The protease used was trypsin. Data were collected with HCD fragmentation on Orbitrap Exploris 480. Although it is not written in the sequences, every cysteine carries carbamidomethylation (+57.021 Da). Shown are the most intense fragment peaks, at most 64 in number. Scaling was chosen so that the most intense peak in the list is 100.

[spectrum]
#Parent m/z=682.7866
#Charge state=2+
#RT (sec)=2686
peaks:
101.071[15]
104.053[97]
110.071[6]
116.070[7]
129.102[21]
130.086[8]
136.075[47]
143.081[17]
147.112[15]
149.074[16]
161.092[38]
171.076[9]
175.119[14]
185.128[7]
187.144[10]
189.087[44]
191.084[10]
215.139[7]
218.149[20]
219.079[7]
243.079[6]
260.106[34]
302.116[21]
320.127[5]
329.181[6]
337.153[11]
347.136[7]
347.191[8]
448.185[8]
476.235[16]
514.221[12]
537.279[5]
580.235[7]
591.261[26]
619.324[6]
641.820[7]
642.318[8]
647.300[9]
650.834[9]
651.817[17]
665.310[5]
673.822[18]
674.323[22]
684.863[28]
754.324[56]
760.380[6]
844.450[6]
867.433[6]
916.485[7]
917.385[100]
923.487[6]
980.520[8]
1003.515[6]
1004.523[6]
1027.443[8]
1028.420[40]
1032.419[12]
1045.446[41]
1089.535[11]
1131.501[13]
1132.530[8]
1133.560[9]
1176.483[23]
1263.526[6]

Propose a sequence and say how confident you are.
  TSMQYYDEEAK, probability 99%

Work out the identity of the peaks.
101.07 [immonium Q], 104.05 [immonium M], 129.10 [y1-H2O], 130.09 [y1-NH3], 136.08 [immonium Y], 147.11 [y1], 161.09 [a2], 171.08 [b2-H2O], 189.09 [b2], 191.08 [SM-CO internal], 218.15 [y2], 219.08 [SM internal], 260.11 [MQ internal], 302.12 [b3-H2O], 320.13 [b3], 329.18 [y3-H2O], 347.14 [SMQ internal], 347.19 [y3], 448.19 [b4], 476.24 [y4], 514.22 [y8-H2O^2], 580.24 [y9-NH3^2], 591.26 [y5], 754.32 [y6], 917.39 [y7], 1027.44 [y8-H2O], 1028.42 [y8-NH3], 1045.45 [y8], 1176.48 [y9], 1263.53 [y10]

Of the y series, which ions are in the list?
y1, y2, y3, y4, y5, y6, y7, y8, y9 and y10.

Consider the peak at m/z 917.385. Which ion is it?
m/z 917.385, ion y7, the last 7 residues (YYDEEAK), charge 1+.

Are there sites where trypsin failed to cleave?
None were missed.

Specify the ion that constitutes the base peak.
That's y7 at m/z 917.385, in other words the last 7 residues (YYDEEAK), charge 1+.